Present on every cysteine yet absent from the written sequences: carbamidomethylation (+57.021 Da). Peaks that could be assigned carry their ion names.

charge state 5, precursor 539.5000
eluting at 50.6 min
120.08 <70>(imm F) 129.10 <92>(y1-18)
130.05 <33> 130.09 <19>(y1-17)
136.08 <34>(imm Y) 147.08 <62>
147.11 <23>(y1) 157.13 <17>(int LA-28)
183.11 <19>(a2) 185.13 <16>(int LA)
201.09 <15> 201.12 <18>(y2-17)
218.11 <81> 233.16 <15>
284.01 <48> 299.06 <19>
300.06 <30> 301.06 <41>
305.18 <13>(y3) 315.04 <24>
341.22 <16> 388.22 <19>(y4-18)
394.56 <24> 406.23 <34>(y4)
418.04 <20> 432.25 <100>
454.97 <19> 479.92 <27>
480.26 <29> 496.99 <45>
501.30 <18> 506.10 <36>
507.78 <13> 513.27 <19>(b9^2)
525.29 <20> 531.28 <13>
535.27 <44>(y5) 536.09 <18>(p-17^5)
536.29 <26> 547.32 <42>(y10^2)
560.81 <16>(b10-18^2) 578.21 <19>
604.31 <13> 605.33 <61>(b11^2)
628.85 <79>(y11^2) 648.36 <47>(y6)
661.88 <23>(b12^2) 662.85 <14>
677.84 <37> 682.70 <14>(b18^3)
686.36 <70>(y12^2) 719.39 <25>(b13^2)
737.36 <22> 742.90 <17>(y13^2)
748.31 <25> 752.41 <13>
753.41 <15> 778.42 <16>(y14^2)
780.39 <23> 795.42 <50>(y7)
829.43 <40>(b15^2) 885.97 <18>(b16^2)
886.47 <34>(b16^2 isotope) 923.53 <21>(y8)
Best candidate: (-17.03)-QVSKERGEKLAIDYGIKFLETSAK
Probability: 0.90
Modifications: cyclisation to pyroglutamate on the N-terminus
Elemental formula: C121H197N31O38
Bond coverage: 14 of 23
Protein: Ras-related protein Rab-8B (RAB8B, Q92930)
Protein positions: 130-153
Residues the ladder does not order: Q1-K9, S22-A23

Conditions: The biological source of the sample is Homo sapiens. Proteolysis was carried out with trypsin. Fragmentation used: HCD.